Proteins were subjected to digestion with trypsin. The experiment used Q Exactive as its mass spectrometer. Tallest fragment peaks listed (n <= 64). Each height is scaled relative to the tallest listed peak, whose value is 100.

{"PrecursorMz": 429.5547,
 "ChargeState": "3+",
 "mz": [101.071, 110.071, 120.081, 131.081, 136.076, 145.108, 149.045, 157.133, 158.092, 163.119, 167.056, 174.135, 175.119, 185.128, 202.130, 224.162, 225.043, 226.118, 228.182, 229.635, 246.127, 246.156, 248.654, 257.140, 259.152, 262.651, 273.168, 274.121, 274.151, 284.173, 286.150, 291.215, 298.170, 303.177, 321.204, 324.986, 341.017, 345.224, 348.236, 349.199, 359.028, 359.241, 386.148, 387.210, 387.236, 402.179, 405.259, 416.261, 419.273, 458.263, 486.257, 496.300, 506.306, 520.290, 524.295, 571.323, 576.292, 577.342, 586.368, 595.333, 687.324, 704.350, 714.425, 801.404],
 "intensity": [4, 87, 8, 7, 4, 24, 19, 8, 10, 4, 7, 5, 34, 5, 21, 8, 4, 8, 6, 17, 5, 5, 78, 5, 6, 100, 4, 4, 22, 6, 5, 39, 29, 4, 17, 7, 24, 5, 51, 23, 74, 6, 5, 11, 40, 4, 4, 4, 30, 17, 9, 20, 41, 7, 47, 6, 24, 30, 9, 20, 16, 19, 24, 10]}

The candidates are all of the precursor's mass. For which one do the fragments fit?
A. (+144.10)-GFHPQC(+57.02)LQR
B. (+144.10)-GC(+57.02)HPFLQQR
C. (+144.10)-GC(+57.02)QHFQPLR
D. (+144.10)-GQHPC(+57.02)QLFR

It is A, (+144.10)-GFHPQC(+57.02)LQR. Ion matches (b and y): 9 for A, 3 for B, 2 for C and 2 for D.

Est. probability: 0.99
Ions assigned: 110.071 = H immonium; 175.119 = y1+; 576.292 = y4+; 145.108 = cleaved tag; 349.199 = b2+; 202.130 = b1+; 704.350 = y5+; 458.263 = a3+; 321.204 = a2+; 687.324 = y5-NH3+; 158.092 = y1-NH3+; 801.404 = y6+; 486.257 = b3+; 120.081 = F immonium; 386.148 = PQC(+57.02) internal; 286.150 = y2-NH3+; 174.135 = a1+; 303.177 = y2+; 402.179 = QC(+57.02)L internal; 101.071 = Q immonium; 416.261 = y3+